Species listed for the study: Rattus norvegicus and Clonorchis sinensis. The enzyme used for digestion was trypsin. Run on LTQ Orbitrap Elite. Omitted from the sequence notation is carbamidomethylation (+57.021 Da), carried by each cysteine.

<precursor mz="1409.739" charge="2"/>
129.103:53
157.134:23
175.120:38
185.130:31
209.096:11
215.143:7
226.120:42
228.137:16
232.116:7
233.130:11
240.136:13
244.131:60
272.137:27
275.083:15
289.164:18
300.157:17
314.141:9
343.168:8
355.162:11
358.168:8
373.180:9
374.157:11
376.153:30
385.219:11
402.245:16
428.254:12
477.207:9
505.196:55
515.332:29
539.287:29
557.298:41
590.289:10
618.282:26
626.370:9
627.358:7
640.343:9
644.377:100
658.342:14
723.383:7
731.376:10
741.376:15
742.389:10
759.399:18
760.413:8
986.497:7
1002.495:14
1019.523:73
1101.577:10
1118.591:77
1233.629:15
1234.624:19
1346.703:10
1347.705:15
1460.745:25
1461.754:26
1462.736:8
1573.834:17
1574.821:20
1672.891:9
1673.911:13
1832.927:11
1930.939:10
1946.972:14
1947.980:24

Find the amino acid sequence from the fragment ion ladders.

The uncharged mass of the precursor at m/z 1409.739 (2+) is 2817.463 Da.

For the y series, read from the C-terminus and start from water plus a proton (19.018):
y1 175.120: +156.102 = R
y2 289.164: +114.044 = N
y3 402.245: +113.081 = L/I
y4 515.332: +113.087 = L/I
y5 644.377: +129.045 = E
y? 1019.523: +375.146 = a gap, left open
y? 1118.591: +99.068 = V
y? 1233.629: +115.038 = D
y? 1346.703: +113.074 = L/I
y? 1460.745: +114.042 = N
y? 1573.834: +113.089 = L/I
y? 1672.891: +99.057 = V
y? 1832.927: +160.036 = C(+57.02)
y? 1946.972: +114.045 = N
Spacing between the final y ion and MH+: 871.50 = a gap, left open

Reading from the N-terminal end, the b series starts at a proton (1.007):
b2 185.130: +184.123 = a mass that would fit A + L/I
b3 300.157: +115.027 = D
b4 428.254: +128.097 = K
b5 557.298: +129.044 = E
b6 658.342: +101.044 = T
b7 759.399: +101.057 = T

Given the precursor mass, the b ion at 759.399 and the y ion at 1946.972 break bonds that are 113.11 apart: L/I

These singly charged ions give only part of the sequence: <gap 184.123>DKETTLNCVLNLDV<gap 375.146>ELLNR. L is written for L/I.

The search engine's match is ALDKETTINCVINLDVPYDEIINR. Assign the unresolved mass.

AL weighs 184.121, for the gap of 184.123.
PYD weighs 375.143, for the gap of 375.146.
Calculated mass 2817.422 Da; observed 2817.463 Da.

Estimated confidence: 99%
Peak identities:
644.38,y5
1118.59,y9
1019.52,y8
244.13,internal DK
505.20,internal PYDE
557.30,b5
175.12,y1
185.13,b2
376.15,internal PYD
515.33,y4
539.29,b5-H2O
272.14,y2-NH3
618.28,internal PYDEI
1461.75,y12 isotope
1460.75,y12
1947.98,y16 isotope
157.13,a2
1234.62,y10 isotope
289.16,y2
759.40,b7
300.16,b3
1573.83,y13
402.25,y3
228.14,internal IN
1233.63,y10
741.38,b7-H2O
275.08,internal NC
1347.71,y11 isotope
658.34,b6
1946.97,y16
1002.50,y8-NH3
428.25,b4
385.22,y3-NH3
1832.93,y15
1346.70,y11
1101.58,y9-NH3
1672.89,y14
626.37,y5-H2O
627.36,y5-NH3